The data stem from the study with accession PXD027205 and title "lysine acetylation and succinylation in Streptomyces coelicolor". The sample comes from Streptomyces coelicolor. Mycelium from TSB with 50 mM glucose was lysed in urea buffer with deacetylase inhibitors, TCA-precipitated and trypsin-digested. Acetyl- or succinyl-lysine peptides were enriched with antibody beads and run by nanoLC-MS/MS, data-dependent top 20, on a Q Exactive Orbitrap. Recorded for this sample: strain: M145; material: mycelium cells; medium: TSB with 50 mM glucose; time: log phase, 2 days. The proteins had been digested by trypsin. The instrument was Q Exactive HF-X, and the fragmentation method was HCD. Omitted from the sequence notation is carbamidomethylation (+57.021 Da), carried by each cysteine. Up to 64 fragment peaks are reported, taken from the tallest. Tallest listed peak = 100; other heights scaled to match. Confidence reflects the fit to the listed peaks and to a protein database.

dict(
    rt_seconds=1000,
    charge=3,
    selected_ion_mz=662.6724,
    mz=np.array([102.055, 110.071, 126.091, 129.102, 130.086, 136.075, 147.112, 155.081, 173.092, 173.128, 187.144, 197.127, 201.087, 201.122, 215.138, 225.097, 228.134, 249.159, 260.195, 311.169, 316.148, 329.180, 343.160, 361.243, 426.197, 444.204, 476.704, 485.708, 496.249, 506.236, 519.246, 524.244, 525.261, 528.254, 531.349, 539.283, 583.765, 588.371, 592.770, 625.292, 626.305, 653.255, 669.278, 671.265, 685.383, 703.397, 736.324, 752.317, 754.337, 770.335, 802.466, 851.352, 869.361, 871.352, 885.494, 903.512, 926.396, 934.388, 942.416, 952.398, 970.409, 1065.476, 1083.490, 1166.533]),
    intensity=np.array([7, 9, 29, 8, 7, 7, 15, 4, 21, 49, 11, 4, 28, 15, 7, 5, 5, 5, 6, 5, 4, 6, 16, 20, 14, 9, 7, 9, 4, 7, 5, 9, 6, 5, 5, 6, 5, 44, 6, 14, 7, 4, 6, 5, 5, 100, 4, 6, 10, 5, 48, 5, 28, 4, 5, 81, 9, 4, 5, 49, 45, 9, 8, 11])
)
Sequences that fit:
#1 AEVSHTEDTITVDGK(ac)TIK (0.99)
Molecular formula: C84H140N22O33
Theoretical neutral mass: 1984.9953 Da
Backbone bonds with an ion: 14 of 17
From protein: Glyceraldehyde-3-phosphate dehydrogenase (gap, Q9Z518)
Measured neutral mass: 1984.995 Da
Residues whose order the peaks leave open: A1-E2, V3-H5
Fragment matches: Imm-E (102.055), Imm-H (110.071), Imm-K(ac)-17 (126.091), y(1)-18 (129.102), y(1)-17 (130.086), y(1) (147.112), a(2) (173.092), internal TV-28 (173.128), internal TI-28 (187.144), internal TI-18 (197.127), b(2) (201.087), internal TV (201.122), internal TI (215.138), internal SH (225.097), internal GK(ac) (228.134), y(2) (260.195), internal GK(ac)T-18 (311.169), internal EVS (316.148), internal GK(ac)T (329.180), internal DGK(ac) (343.160), y(3) (361.243), internal DGK(ac)T (444.204), b(9)-18^2 (476.704), b(9)^2 (485.708), a(5) (496.249), b(5)-18 (506.236), b(5) (524.244), y(4) (531.349), b(11)-18^2 (583.765), y(5) (588.371), b(11)^2 (592.770), b(6) (625.292), y(6)-18 (685.383), y(6) (703.397), b(7)-18 (736.324), b(7) (754.337), y(7) (802.466), b(8)-18 (851.352), b(8) (869.361), y(8)-18 (885.494), y(8) (903.512), a(9) (942.416), b(9)-18 (952.398), b(9) (970.409), b(10)-18 (1065.476), b(10) (1083.490), b(11)-18 (1166.533)